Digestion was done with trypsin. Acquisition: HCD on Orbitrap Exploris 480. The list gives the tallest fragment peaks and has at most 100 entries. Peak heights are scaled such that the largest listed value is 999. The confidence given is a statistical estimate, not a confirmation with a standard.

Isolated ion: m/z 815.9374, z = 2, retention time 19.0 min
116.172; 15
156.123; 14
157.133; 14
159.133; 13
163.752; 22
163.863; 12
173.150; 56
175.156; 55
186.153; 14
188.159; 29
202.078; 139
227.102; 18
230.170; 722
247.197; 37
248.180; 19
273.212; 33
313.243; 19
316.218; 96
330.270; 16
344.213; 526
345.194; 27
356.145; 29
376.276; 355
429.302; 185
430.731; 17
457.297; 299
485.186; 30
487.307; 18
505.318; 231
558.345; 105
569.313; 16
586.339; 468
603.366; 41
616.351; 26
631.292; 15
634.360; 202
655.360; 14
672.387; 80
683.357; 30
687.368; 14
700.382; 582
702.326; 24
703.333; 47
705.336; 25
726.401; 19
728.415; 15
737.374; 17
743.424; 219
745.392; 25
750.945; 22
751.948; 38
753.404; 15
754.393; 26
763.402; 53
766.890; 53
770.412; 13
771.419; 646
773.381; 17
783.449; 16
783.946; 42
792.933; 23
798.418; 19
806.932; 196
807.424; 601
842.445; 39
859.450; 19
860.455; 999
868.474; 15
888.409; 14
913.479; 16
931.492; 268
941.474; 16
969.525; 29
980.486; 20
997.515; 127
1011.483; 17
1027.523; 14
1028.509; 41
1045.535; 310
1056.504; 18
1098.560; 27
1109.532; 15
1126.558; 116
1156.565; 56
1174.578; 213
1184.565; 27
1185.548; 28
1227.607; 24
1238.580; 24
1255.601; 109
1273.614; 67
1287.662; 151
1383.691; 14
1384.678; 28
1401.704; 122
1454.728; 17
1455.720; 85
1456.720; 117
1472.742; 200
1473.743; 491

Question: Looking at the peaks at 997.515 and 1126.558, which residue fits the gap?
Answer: Gap 129.043: glutamate (E), residue mass 129.043.

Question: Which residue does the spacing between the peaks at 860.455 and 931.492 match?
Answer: Measured gap 71.037 versus residue mass 71.037: a match to alanine (A).

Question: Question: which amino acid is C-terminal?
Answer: Lysine [K].

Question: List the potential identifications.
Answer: [TMT6plex]-NLENAPEEEK[TMT6plex]
Match confidence: 0.99
Close rivals: none

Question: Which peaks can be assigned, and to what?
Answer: y5 (860.46) | tag ion (230.17) | b5 (771.42) | prec-NH3²⁺ (807.42) | b4 (700.38) | b1 (344.21) | b3 (586.34) | y1 (376.28) | y7 (1045.54) | b2 (457.30) | y6 (931.49) | y2 (505.32) | a5 (743.42) | y8 (1174.58) | y3 (634.36) | prec-H2O²⁺ (806.93) | a2 (429.30) | y9 (1287.66) | b7 (997.52) | b8 (1126.56) | b9 (1255.60) | a3 (558.35) | a1 (316.22) | a4 (672.39) | y8-H2O (1156.57) | y4 (763.40) | y7-NH3 (1028.51) | y5-H2O (842.45) | b4-NH3 (683.36) | int. PEEE (485.19) | a7 (969.53) | int. PEE (356.15) | a8 (1098.56) | y3-H2O (616.35) | b5-NH3 (754.39) | y4-H2O (745.39) | a9 (1227.61) | b9-NH3 (1238.58) | b7-NH3 (980.49) | y2-H2O (487.31) | int. PE (227.10) | y5²⁺ (430.73) | y6-H2O (913.48) | b3-NH3 (569.31) | b5-H2O (753.40) | b8-NH3 (1109.53) | b6 (868.47) | y7-H2O (1027.52)

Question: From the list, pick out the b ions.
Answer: b1, b2, b3, b4, b5, b6, b7, b8 and b9.

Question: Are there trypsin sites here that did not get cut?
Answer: Missed cleavages: none.

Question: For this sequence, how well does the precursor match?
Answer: The m/z should be 815.9381 in theory, so the error is -0.8 ppm.